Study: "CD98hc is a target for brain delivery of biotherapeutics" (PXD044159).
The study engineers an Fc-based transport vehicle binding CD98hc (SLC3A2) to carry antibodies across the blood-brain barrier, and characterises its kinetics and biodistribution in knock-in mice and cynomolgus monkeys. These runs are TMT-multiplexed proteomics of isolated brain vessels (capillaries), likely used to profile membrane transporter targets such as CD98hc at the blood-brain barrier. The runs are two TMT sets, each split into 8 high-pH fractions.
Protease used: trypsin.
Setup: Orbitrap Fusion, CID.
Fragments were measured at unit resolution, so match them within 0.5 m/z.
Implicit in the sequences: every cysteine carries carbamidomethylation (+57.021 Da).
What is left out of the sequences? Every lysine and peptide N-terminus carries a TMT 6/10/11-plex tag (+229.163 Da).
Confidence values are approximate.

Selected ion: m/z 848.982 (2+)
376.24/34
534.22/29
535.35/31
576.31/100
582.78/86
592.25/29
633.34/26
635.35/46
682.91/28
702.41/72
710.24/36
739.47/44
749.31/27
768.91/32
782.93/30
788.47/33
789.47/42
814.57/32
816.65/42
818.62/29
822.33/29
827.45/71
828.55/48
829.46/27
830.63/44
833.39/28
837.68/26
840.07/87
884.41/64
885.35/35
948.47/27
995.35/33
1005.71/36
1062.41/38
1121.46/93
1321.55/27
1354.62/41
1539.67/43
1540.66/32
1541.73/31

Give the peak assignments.
376.24: y1 +K
576.31: y3 +SL
948.47: y7
1062.41: y8 +N
1354.62: y10 +YE
635.35: b3 +LYE
749.31: b4 +N
1121.46: b8
1321.55: b10 +SL
840.07: precursor-H2O²⁺

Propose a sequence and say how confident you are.
  LYENGVTDSLK	confident, 99%

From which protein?
Cytochrome P450 20A1 (CYP20A1, Q6UW02), residues 126 to 136.

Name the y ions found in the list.
y1, y3, y7, y8 and y10.